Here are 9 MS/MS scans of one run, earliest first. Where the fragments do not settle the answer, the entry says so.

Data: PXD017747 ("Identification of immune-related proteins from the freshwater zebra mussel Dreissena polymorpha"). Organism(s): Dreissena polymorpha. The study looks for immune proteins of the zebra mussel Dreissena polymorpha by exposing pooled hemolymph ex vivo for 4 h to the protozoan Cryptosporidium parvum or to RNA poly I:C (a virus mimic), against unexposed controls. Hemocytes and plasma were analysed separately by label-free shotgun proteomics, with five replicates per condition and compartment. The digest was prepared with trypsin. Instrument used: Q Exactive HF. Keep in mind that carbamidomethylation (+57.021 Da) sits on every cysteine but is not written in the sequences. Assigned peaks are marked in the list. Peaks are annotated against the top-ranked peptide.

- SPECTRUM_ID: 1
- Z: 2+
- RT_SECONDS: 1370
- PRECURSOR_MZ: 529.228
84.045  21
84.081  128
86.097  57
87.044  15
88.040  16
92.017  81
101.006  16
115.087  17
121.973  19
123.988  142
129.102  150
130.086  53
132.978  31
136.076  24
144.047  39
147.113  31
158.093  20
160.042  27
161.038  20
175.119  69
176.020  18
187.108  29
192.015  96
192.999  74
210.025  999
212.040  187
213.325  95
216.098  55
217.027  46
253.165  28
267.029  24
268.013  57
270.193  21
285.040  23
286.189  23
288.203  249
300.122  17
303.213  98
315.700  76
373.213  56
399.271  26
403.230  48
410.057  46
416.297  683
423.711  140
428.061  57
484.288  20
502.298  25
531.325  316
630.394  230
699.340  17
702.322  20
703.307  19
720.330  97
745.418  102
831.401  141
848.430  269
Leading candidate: unassigned

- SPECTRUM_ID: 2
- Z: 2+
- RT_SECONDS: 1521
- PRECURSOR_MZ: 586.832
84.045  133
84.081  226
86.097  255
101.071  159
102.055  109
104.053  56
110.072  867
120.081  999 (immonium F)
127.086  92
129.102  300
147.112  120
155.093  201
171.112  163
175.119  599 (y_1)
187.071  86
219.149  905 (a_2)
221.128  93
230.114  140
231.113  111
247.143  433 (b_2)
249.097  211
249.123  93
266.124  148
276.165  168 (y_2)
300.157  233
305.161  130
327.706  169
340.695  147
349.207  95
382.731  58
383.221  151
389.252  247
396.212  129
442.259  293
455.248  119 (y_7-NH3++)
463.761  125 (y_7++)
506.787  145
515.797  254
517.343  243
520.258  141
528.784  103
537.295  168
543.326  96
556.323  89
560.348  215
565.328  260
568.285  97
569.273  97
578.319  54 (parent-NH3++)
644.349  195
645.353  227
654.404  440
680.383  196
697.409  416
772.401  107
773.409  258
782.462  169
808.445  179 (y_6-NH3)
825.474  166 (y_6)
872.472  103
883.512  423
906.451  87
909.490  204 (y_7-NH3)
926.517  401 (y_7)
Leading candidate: FVTFRVFTR, 45%

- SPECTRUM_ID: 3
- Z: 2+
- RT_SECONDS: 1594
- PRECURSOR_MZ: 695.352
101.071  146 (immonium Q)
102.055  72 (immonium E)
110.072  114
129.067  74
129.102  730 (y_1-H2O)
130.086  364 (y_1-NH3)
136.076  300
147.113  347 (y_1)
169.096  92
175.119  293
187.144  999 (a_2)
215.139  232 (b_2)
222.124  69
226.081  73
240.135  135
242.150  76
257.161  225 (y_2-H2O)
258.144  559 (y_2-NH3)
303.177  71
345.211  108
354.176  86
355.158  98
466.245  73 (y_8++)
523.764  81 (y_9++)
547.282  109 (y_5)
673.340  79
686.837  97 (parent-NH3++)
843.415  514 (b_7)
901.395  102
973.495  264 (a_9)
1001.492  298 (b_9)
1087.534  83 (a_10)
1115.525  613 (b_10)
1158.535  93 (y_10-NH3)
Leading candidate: TLEDRIDSANQK, 95%

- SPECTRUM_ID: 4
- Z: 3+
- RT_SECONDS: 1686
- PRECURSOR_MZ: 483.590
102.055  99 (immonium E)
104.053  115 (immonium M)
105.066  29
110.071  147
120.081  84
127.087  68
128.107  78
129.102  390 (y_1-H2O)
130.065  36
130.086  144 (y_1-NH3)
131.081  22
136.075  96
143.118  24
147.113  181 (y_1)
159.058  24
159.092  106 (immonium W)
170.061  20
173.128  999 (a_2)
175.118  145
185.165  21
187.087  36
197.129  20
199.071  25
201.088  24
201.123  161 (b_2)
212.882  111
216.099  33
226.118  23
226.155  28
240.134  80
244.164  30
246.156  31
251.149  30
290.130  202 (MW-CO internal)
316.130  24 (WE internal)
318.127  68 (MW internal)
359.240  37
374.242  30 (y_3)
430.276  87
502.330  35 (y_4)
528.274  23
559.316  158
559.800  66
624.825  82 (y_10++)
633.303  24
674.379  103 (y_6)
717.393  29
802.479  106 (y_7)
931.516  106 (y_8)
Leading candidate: SIMWEKGDKNIK, 98%

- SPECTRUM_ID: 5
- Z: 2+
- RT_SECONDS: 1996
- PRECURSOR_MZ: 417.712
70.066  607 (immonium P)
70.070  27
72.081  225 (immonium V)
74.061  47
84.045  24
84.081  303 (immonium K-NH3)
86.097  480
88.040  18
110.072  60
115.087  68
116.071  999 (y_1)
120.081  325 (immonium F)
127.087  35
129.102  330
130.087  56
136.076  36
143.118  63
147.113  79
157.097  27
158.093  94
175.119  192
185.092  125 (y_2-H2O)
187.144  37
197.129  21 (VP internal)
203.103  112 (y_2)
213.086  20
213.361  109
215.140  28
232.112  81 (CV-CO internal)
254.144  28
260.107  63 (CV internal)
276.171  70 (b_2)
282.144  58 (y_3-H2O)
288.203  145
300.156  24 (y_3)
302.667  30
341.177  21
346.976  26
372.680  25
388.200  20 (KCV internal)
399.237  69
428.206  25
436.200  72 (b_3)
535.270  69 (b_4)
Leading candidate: FKCVPSP, 75%

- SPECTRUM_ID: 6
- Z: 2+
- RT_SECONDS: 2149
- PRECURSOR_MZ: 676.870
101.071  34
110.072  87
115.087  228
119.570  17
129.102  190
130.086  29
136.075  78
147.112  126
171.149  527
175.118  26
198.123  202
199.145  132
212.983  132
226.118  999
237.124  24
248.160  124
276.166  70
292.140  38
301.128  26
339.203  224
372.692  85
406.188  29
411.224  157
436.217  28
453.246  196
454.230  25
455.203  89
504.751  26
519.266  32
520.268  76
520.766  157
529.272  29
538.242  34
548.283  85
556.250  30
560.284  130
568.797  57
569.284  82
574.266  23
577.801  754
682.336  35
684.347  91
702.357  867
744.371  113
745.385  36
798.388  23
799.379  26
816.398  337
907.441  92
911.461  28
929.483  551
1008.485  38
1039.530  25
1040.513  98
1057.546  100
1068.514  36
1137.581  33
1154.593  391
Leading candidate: no confident match

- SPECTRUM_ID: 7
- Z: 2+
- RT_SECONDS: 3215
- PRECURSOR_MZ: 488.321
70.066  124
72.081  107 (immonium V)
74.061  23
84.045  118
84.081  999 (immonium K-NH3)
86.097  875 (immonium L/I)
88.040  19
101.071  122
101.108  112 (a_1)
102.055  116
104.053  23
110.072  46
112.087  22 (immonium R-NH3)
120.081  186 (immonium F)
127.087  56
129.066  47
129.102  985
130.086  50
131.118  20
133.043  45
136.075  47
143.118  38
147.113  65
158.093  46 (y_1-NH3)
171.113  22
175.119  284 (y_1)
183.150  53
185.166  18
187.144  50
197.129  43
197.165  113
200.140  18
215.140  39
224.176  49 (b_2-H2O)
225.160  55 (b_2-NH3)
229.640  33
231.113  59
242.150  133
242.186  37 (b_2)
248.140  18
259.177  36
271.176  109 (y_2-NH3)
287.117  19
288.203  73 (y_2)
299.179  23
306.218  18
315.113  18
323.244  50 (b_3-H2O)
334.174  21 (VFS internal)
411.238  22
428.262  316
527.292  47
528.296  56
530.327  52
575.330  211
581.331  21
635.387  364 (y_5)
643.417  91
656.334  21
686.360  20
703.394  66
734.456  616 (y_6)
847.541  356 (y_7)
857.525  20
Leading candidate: KLVFSIIR, 90%

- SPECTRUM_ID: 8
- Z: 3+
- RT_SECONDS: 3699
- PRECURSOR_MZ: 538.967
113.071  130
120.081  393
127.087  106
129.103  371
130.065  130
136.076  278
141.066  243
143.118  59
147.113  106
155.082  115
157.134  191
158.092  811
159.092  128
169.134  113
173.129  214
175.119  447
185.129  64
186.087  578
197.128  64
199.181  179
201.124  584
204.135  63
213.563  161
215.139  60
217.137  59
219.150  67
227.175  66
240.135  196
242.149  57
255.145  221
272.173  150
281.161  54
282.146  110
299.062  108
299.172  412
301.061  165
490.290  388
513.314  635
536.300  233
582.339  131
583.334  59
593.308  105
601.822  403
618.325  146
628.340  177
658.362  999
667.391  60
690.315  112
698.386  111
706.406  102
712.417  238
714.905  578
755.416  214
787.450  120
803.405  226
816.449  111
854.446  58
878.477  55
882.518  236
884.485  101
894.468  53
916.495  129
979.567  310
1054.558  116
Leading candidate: none found

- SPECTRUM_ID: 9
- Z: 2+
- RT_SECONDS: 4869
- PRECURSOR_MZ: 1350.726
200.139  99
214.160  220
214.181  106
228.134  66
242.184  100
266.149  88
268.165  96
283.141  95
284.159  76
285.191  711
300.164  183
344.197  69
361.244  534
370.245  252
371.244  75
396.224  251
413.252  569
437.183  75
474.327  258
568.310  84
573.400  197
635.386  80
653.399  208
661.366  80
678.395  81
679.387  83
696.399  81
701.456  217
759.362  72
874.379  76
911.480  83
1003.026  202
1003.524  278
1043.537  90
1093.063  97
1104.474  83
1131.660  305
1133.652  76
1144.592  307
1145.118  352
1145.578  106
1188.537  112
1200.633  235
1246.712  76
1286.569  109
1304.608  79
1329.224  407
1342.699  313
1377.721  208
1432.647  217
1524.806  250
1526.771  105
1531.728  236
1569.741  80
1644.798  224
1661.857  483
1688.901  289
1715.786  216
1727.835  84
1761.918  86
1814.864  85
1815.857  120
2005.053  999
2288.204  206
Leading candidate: none found